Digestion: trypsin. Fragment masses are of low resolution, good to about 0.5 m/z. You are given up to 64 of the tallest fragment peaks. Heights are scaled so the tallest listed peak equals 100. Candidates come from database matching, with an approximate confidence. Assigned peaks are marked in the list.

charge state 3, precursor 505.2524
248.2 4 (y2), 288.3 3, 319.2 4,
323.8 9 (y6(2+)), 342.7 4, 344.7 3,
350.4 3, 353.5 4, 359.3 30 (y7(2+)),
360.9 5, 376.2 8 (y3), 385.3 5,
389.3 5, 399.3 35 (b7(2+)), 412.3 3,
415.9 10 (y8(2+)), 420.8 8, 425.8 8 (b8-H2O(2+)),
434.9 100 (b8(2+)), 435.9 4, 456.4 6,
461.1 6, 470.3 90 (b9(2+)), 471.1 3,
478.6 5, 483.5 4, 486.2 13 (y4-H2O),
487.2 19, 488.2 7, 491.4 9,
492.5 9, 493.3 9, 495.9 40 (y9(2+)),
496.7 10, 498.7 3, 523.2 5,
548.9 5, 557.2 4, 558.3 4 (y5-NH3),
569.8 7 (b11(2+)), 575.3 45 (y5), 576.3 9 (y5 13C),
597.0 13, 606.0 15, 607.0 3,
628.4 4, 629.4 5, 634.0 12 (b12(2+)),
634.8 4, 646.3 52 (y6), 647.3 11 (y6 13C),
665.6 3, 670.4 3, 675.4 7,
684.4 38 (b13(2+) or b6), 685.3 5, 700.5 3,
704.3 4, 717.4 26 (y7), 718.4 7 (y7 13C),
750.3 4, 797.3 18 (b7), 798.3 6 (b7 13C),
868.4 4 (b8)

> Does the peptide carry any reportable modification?
Yes. On the peptide: carbamidomethylation on C6.

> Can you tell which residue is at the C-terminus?
K = lysine.

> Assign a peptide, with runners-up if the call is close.
DHISAC[+57.0215]IAAAQQTK
Conf.: firm, 99%

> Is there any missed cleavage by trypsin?
No, none.

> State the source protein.
ATP synthase subunit b (A0A8W8J0D1), residues 280 to 293; the same sequence is also encoded elsewhere (other genes: 9).

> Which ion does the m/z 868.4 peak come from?
Peak at m/z 868.4, assigned b8: the first 8 residues (DHISACIA), charge 1+.